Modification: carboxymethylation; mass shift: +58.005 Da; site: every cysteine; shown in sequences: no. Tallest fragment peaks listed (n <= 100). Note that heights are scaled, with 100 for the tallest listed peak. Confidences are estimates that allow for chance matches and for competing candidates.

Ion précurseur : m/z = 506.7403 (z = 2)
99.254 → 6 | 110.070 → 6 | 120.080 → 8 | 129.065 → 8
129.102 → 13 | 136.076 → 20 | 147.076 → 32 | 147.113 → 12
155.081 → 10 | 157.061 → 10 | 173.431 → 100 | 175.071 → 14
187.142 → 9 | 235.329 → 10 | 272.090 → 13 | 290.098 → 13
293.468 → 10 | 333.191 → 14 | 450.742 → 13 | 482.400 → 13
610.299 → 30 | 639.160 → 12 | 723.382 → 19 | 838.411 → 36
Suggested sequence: SSDLYNWK (confidence 0.99)
Mods: none
Share of listed intensity explained: 53%
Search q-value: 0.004
Measured neutral mass: 1011.466 Da
Termini: one end was not made by the enzyme
Order not shown by the fragments: Y5-N6
Assignments:
147.113: y1
333.191: y2
610.299: y4
723.382: y5
838.411: y6
175.071: b2
290.098: b3
129.102: y1-18
157.061: b2-18
272.090: b3-18
147.076: a2
136.076: imm. Y

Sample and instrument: Taxonomy: Mus musculus. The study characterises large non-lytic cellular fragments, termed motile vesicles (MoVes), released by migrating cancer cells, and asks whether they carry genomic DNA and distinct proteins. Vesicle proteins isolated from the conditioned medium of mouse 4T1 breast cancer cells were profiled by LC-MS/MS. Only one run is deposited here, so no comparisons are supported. Proteins were digested with trypsin. Instrument | Orbitrap Fusion.